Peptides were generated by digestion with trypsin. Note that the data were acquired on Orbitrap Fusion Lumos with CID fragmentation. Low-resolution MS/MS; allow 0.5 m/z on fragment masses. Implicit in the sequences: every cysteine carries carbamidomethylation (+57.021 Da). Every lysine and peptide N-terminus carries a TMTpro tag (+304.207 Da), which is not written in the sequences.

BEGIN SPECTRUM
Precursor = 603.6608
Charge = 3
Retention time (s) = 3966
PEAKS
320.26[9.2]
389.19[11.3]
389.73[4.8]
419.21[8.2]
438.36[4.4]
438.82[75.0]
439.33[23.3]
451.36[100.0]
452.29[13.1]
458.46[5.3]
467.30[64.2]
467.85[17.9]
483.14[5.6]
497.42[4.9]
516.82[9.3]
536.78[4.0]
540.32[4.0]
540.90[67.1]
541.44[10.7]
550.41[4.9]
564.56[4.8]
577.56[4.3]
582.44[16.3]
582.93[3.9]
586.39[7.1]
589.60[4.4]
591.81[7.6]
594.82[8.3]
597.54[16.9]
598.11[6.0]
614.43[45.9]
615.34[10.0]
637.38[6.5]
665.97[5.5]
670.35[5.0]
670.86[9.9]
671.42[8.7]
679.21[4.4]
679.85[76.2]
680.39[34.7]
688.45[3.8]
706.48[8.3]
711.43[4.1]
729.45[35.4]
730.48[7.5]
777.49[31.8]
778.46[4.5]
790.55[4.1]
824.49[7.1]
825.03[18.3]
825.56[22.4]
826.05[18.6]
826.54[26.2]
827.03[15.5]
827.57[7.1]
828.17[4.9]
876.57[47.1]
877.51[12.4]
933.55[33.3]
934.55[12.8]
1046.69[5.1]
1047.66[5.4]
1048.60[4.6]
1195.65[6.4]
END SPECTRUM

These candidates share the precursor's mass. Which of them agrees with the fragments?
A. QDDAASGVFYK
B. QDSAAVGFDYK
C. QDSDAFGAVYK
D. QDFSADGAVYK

Option B, QDSAAVGFDYK.

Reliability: very strong
Peak labels:
m/z 451.36: y1
m/z 679.85: b10 2+
m/z 438.82: b6 2+
m/z 540.90: b8 2+
m/z 467.30: y5 2+ or b7 2+
m/z 876.57: y4 or b6
m/z 614.43: y2
m/z 729.45: y3
m/z 933.55: y5 or b7
m/z 777.49: b5
m/z 452.29: y1 M+1
m/z 389.19: b5 2+
m/z 615.34: y2 M+1
m/z 670.86: b10-H2O 2+
m/z 516.82: y6 2+
m/z 706.48: b4
m/z 730.48: y3 M+1
m/z 1195.65: b9
m/z 778.46: b5 M+1
m/z 711.43: y3-H2O
m/z 688.45: b4-H2O